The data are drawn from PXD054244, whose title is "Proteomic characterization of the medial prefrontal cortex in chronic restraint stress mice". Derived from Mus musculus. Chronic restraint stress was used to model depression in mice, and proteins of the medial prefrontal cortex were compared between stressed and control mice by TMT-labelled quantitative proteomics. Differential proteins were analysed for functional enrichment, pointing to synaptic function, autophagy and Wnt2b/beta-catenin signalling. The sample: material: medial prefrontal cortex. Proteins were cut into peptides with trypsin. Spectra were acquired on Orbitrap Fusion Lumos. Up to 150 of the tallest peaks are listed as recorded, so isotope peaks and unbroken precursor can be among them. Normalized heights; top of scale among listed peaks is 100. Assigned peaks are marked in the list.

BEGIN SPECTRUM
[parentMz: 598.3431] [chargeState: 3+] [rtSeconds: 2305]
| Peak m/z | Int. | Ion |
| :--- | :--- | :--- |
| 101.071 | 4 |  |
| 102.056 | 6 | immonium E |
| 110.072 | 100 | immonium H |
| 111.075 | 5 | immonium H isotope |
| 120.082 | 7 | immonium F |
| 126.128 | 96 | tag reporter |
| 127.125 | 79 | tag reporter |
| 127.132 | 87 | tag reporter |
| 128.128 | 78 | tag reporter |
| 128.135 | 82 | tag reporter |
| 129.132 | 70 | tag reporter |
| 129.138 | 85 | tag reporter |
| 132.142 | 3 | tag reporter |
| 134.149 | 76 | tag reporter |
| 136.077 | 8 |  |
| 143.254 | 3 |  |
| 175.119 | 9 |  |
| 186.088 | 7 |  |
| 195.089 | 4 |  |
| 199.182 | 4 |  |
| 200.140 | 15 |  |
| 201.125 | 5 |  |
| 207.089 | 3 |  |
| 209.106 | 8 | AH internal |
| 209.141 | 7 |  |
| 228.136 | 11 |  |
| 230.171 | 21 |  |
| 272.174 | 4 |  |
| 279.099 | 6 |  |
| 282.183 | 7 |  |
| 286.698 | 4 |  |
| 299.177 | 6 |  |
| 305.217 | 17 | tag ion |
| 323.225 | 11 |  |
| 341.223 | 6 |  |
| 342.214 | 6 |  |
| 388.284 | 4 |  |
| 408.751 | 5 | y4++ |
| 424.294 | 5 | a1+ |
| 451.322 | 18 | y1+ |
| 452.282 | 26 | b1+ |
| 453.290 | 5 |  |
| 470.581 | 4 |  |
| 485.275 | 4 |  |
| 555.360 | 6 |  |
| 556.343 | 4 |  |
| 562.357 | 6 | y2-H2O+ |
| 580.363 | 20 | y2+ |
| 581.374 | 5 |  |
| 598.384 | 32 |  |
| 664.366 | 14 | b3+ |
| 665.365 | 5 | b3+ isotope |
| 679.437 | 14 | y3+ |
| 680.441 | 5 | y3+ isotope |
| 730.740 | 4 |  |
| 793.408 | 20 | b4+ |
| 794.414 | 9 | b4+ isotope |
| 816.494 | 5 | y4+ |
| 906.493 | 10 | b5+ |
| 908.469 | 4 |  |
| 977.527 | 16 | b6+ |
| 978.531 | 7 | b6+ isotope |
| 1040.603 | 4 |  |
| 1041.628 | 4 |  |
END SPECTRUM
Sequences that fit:
* (+304.21)-FPDELAHVEK(+304.21) (very high)
PTMs: a TMTpro tag on the N-terminus and a TMTpro tag on K10
Elemental formula: C70[13C]14H131N15[15N]4O23
Monoisotopic mass: 1792.0016 Da
Precursor mass error: +3.3 ppm
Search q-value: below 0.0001
From protein: Protein diaphanous homolog 1 (Diaph1, O08808)
Protein's organism: Mus musculus
Observed mass: 1792.007 Da
Order taken from the database: P2-D3